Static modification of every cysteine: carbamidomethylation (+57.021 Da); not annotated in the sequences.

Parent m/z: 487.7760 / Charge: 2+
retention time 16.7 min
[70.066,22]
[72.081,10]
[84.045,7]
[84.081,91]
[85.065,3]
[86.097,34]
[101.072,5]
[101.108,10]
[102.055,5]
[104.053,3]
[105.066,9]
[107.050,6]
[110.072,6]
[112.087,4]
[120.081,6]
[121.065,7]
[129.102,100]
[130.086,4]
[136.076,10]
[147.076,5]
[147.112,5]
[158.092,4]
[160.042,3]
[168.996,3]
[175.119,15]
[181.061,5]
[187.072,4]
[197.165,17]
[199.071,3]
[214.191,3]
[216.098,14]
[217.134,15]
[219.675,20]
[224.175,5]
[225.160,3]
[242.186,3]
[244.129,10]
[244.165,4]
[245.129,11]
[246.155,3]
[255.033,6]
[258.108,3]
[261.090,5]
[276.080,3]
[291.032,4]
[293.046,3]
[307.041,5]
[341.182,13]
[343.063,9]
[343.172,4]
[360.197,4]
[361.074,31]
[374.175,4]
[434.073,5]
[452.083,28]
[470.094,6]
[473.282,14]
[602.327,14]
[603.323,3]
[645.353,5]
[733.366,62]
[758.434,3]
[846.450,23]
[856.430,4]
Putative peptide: KIMEINAR
Confidence: near certain
Runners-up: n/a
Monoisotopic mass: 973.5379 Da
Explained peaks:
immonium E-H2O	84.045
immonium K-NH3	84.081
immonium L/I	86.097
a1	101.108
immonium E	102.055
immonium M	104.053
immonium R-NH3	112.087
y1-NH3	158.092
y1	175.119
a2	214.191
b2-H2O	224.175
b2-NH3	225.160
b2	242.186
y2	246.155
y3-NH3	343.172
y3	360.197
int IME	374.175
y4	473.282
y5	602.327
y6	733.366
y7	846.450

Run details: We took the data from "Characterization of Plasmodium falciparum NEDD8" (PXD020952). The sample comes from Plasmodium falciparum D10. Sample conditions: strain: D10; material: asexual erythrocytic stage parasites (saponin-isolated); treatment: anti-HA immunoprecipitation; medium: RPMI1640-albumax in human erythrocytes; time: asynchronous culture; extract: anti-HA immunoprecipitate, in-gel trypsin digest. Digestion of the proteins employed trypsin. Note that the data were acquired on Q Exactive HF with HCD fragmentation.